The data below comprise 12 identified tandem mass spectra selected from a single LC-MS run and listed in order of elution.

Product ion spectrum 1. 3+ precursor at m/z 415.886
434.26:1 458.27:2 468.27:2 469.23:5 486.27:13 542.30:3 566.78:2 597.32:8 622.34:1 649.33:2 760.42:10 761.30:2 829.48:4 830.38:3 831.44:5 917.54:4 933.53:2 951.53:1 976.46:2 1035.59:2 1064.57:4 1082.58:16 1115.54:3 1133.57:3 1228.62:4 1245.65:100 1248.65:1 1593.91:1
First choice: IRSEYKRMY [0.99]
Peak assignments: 458.27 is a4; 469.23 is y3; 486.27 is b4; 566.78 is y8(2+); 597.32 is y4; 649.33 is b5; 933.53 is b7; 976.46 is y7; 1064.57 is b8; 1115.54 is y8-NH3; 1245.65 is parent

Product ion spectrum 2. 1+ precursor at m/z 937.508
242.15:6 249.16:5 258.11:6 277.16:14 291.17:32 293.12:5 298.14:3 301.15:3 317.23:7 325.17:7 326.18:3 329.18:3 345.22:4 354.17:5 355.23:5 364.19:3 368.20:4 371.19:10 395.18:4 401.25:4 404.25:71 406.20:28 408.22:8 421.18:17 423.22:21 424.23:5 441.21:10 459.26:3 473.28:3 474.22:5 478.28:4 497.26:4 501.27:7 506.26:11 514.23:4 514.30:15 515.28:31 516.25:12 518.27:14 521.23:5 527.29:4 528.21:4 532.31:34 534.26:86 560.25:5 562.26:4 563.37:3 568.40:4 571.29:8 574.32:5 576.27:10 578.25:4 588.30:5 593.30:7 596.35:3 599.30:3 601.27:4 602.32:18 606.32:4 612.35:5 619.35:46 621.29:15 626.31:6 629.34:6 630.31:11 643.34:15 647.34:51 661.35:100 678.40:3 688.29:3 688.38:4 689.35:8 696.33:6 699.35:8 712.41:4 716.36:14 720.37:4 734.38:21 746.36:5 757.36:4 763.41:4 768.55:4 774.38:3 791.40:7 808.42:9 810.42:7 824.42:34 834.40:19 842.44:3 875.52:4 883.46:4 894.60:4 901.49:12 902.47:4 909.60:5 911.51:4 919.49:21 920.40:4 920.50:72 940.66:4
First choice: LYEQLSGK [0.99]
Peak assignments: 242.15 is int(QL); 249.16 is a2; 258.11 is int(EQ); 277.16 is b2; 291.17 is y3; 329.18 is int(QLS); 371.19 is int(EQL); 404.25 is y4; 406.20 is b3; 421.18 is int(YEQ); 506.26 is a4; 514.30 is y5-H2O; 515.28 is y5-NH3; 516.25 is b4-H2O; 532.31 is y5; 534.26 is b4; 619.35 is a5; 629.34 is b5-H2O; 630.31 is b5-NH3; 643.34 is y6-H2O; 647.34 is b5; 661.35 is y6; 716.36 is b6-H2O; 734.38 is b6; 763.41 is a7; 791.40 is b7; 824.42 is y7; 919.49 is parent-H2O

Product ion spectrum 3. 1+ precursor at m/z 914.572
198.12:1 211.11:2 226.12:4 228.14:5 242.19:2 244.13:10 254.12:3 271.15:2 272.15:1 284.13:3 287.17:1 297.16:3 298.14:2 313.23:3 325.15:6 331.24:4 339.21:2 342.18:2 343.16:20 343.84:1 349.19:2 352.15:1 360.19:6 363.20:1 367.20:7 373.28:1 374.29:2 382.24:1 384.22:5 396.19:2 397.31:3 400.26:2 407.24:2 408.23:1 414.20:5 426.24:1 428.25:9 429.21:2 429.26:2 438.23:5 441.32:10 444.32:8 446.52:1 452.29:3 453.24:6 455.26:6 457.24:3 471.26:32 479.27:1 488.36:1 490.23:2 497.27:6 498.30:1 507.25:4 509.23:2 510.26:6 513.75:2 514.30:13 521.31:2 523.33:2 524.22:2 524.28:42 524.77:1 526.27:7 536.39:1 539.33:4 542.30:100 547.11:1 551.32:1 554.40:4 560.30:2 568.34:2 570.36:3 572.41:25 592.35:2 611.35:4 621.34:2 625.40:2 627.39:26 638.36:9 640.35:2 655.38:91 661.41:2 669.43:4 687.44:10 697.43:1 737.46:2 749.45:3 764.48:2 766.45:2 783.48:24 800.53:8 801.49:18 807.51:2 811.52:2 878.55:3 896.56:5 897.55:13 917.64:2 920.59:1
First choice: NLDKALKL [0.99]
Peak assignments: 228.14 is b2; 242.19 is y2-H2O; 244.13 is int(DK); 343.16 is b3; 373.28 is y3; 428.25 is int(LDKA); 429.26 is int(LDKA) iso1; 441.32 is int(KALK); 444.32 is y4; 453.24 is b4-H2O; 471.26 is b4; 514.30 is a5; 524.28 is b5-H2O; 542.30 is b5; 572.41 is y5; 627.39 is a6; 655.38 is b6; 669.43 is y6-H2O; 687.44 is y6; 766.45 is b7-NH3; 783.48 is b7; 800.53 is y7; 896.56 is parent-H2O; 897.55 is parent-NH3

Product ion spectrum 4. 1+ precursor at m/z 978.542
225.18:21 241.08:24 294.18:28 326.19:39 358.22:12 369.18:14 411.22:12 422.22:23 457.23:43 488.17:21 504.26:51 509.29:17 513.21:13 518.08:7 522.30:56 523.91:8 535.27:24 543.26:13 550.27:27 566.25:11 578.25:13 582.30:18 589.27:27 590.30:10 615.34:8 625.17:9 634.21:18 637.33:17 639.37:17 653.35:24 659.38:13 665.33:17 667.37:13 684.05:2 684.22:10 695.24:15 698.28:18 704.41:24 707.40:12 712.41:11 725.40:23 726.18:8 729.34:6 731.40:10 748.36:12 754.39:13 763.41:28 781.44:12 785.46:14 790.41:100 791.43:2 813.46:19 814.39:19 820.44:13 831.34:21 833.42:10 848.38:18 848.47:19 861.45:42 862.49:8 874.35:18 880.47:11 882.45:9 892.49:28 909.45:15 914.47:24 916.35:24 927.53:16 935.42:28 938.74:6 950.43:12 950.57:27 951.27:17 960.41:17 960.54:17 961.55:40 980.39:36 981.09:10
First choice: VLEDPVHAV [0.99]
Peak assignments: 326.19 is y3; 457.23 is b4; 522.30 is y5; 637.33 is y6; 653.35 is b6; 748.36 is y7-H2O; 790.41 is b7; 791.43 is b7 iso1; 861.45 is b8; 960.54 is parent-H2O

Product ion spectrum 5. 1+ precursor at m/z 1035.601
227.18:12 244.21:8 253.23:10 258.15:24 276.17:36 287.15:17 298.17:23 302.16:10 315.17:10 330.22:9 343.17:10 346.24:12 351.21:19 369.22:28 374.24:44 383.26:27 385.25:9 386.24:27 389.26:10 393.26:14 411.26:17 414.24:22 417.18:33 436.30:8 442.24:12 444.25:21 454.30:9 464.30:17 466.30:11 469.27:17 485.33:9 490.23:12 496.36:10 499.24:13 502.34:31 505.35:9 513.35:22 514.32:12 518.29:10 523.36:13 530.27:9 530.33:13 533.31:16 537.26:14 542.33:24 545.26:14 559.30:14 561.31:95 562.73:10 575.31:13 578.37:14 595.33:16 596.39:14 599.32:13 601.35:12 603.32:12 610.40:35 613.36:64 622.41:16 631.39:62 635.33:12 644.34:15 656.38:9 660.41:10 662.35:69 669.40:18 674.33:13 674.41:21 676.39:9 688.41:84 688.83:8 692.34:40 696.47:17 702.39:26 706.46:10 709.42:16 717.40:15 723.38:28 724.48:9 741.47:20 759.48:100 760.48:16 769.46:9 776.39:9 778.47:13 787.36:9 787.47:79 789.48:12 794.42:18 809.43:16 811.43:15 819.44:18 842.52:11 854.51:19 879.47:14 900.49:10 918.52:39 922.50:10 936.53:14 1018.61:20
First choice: LLFKEGVMV [0.99]
Peak assignments: 227.18 is b2; 315.17 is int(KEG); 346.24 is a3; 374.24 is b3; 389.26 is int(LFK); 414.24 is int(KEGV); 417.18 is int(EGVM); 502.34 is b4; 613.36 is b5-H2O; 631.39 is b5; 644.34 is y6-H2O; 660.41 is a6; 662.35 is y6; 688.41 is b6; 759.48 is a7; 760.48 is a7 iso1; 769.46 is b7-H2O; 787.47 is b7; 809.43 is y7; 900.49 is b8-H2O; 918.52 is b8; 922.50 is y8

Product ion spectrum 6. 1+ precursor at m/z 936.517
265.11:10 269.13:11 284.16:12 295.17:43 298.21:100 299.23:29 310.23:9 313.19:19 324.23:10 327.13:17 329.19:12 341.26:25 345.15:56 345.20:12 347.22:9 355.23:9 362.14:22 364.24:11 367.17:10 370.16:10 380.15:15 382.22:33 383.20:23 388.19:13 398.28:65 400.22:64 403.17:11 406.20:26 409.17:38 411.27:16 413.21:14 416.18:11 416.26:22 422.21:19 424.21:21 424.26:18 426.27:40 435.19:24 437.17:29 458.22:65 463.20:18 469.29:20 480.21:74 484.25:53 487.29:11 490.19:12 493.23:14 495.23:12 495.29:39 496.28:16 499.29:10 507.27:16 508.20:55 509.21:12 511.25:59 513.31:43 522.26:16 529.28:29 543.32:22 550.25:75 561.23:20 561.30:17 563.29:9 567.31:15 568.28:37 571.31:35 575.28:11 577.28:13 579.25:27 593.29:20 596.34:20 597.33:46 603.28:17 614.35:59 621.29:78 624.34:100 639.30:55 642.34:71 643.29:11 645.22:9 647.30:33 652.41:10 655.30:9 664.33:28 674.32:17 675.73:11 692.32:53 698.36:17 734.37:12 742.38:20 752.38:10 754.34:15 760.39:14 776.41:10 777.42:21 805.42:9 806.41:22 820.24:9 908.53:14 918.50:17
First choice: ALLAGSEYL [0.99]
Peak assignments: 295.17 is y2; 298.21 is b3; 345.15 is int(AGSE); 355.23 is int(LLAG); 362.14 is int(SEY-H2O); 380.15 is int(SEY); 398.28 is a5; 406.20 is y3-H2O; 424.21 is y3; 426.27 is b5; 437.17 is int(GSEY); 493.23 is y4-H2O; 495.29 is b6-H2O; 511.25 is y4; 513.31 is b6; 550.25 is y5-H2O; 568.28 is y5; 614.35 is a7; 621.29 is y6-H2O; 624.34 is b7-H2O; 639.30 is y6; 642.34 is b7; 734.37 is y7-H2O; 752.38 is y7; 777.42 is a8; 805.42 is b8; 918.50 is parent-H2O

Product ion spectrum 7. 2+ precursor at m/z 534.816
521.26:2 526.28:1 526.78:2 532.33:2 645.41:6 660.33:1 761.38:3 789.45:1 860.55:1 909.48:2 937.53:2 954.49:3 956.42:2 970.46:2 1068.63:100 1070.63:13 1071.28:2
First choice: [Gln->pyro-Glu]-QPSKLMRLL [0.90]
Peak assignments: 532.33 is y4; 645.41 is y5; 860.55 is y7; 937.53 is b8; 1068.63 is parent

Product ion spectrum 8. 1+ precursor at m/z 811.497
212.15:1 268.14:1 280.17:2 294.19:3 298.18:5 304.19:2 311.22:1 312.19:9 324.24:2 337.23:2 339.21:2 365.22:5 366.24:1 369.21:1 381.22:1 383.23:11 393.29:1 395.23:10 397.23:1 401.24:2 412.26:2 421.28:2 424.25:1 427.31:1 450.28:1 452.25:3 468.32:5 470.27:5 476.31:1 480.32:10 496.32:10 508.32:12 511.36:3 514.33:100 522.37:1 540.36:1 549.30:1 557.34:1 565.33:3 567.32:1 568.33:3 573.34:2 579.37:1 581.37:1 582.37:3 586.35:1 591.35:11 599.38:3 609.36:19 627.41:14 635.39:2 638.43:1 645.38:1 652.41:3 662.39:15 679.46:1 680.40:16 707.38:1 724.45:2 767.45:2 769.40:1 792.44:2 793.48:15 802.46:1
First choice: SPLPLTAL [0.99]
Peak assignments: 294.19 is int(PLT-H2O); 298.18 is b3; 304.19 is y3; 312.19 is int(PLT); 383.23 is int(PLTA); 395.23 is b4; 421.28 is int(PLPL); 480.32 is a5; 496.32 is y5-H2O; 508.32 is b5; 514.33 is y5; 581.37 is a6; 591.35 is b6-H2O; 609.36 is b6; 627.41 is y6; 652.41 is a7; 662.39 is b7-H2O; 680.40 is b7; 724.45 is y7; 793.48 is parent-H2O

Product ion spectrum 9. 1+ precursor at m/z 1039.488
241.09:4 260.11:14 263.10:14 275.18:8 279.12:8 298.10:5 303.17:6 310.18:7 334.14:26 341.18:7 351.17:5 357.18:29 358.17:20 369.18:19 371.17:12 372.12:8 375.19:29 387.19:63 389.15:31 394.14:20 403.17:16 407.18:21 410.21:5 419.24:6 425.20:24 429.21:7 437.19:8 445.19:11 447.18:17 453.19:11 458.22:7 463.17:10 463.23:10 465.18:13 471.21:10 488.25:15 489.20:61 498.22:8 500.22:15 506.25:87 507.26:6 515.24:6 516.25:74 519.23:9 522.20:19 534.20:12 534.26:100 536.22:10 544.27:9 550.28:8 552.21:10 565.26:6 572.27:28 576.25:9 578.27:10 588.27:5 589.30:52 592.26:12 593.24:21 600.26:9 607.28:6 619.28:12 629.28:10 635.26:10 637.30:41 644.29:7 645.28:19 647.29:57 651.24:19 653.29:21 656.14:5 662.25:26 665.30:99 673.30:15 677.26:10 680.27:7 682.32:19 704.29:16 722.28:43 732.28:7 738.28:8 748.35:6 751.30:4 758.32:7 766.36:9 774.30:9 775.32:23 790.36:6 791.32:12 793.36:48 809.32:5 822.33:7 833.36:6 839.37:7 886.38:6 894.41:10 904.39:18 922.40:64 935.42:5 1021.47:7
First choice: SLADFMQEV [0.99]
Peak assignments: 260.11 is int(MQ); 263.10 is int(DF); 279.12 is int(FM); 334.14 is int(ADF); 357.18 is y3-H2O; 369.18 is b4-H2O; 375.19 is y3; 387.19 is b4; 389.15 is int(MQE); 394.14 is int(DFM); 407.18 is int(FMQ); 465.18 is int(ADFM); 489.20 is y4-NH3; 516.25 is b5-H2O; 522.20 is int(DFMQ); 534.26 is b5; 536.22 is int(FMQE); 637.30 is a6; 647.29 is b6-H2O; 653.29 is y5; 665.30 is b6; 751.30 is y6-NH3; 793.36 is b7; 822.33 is y7-NH3; 839.37 is y7; 894.41 is a8; 904.39 is b8-H2O; 922.40 is b8; 935.42 is y8-NH3; 1021.47 is parent-H2O

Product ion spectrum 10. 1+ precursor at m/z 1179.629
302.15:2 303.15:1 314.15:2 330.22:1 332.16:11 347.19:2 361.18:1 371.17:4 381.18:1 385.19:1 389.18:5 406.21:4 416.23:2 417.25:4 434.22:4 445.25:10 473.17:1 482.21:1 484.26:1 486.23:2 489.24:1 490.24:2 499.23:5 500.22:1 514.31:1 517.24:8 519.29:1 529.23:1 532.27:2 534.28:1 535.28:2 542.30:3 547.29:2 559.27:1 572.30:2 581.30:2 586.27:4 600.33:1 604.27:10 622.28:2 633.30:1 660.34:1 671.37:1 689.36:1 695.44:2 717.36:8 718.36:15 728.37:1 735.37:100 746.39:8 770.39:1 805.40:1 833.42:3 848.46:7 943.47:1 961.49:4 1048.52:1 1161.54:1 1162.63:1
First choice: SPFLPGFSQSL [0.99]
Peak assignments: 302.15 is int(PGF); 332.16 is b3; 347.19 is y3; 389.18 is int(PGFS); 417.25 is a4; 434.22 is y4; 445.25 is b4; 514.31 is a5; 517.24 is int(PGFSQ); 542.30 is b5; 581.30 is y5; 604.27 is int(PGFSQS); 717.36 is y7-H2O; 728.37 is b7-H2O; 735.37 is y7; 746.39 is b7; 833.42 is b8; 848.46 is y8; 943.47 is b9-H2O; 961.49 is b9; 1048.52 is b10

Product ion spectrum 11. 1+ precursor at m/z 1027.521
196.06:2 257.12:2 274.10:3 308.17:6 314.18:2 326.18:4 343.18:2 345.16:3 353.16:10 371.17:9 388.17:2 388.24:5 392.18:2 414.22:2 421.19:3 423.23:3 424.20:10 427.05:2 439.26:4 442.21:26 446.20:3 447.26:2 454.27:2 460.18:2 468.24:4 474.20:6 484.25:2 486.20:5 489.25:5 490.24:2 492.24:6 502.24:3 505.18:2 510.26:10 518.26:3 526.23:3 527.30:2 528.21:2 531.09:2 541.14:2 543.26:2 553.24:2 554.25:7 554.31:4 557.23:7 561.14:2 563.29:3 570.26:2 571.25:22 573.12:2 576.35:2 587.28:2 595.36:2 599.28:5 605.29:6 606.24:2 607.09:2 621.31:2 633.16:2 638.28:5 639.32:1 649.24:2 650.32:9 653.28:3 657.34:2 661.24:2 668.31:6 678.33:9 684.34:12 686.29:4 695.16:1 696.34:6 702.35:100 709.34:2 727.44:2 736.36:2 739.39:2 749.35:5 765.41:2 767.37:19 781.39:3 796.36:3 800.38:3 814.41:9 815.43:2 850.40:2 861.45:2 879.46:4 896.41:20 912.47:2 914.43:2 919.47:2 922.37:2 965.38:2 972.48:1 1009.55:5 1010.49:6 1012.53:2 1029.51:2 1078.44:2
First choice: DPLPSWAEL [0.99]
Peak assignments: 314.18 is y3-H2O; 326.18 is b3; 345.16 is int(SWA); 353.16 is int(PSW-H2O); 371.17 is int(PSW); 423.23 is b4; 442.21 is int(PSWA); 474.20 is int(SWAE); 484.25 is int(LPSW); 492.24 is b5-H2O; 510.26 is b5; 518.26 is y4; 571.25 is int(PSWAE); 587.28 is y5-H2O; 605.29 is y5; 678.33 is b6-H2O; 684.34 is y6-H2O; 696.34 is b6; 702.35 is y6; 739.39 is a7; 749.35 is b7-H2O; 767.37 is b7; 815.43 is y7; 896.41 is b8; 912.47 is y8; 1010.49 is parent-NH3

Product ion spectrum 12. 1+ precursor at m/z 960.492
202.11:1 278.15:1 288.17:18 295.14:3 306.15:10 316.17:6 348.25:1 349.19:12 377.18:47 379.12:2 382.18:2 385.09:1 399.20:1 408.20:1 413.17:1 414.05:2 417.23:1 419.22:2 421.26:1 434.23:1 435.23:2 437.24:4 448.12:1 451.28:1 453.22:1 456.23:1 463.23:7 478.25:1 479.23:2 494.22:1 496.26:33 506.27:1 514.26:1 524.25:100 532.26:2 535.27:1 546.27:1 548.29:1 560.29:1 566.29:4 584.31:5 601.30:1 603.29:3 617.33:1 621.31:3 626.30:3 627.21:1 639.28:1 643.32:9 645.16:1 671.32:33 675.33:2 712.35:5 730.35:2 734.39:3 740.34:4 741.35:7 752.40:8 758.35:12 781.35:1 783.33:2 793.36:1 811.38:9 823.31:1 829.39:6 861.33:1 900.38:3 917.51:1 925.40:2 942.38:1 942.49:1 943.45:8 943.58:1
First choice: [Gln->pyro-Glu]-QPPAFFSAL [0.99]
Peak assignments: 278.15 is a3; 295.14 is int(FF); 306.15 is b3; 316.17 is int(PAF); 349.19 is a4; 377.18 is b4; 382.18 is int(FFS); 437.24 is y4; 453.22 is int(AFFS); 463.23 is int(PAFF); 496.26 is a5; 524.25 is b5; 560.29 is int(PPAFF); 566.29 is y5-H2O; 584.31 is y5; 621.31 is int(PAFFSA); 643.32 is a6; 671.32 is b6; 734.39 is y7-H2O; 740.34 is b7-H2O; 752.40 is y7; 758.35 is b7; 811.38 is b8-H2O; 829.39 is b8; 943.45 is parent-NH3

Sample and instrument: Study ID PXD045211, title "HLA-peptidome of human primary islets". The specimen is from Homo sapiens. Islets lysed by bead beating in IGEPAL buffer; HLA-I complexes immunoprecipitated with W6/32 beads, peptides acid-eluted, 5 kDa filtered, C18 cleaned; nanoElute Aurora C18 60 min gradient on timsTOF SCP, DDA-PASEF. Sample details: material: pancreatic islets; clinical group: non-diabetic donor; treatment: none (untreated); extract: HLA class I-bound peptides (W6/32 immunoprecipitation). No digest: the peptides were measured without adding a protease. The data come from timsTOF SCP.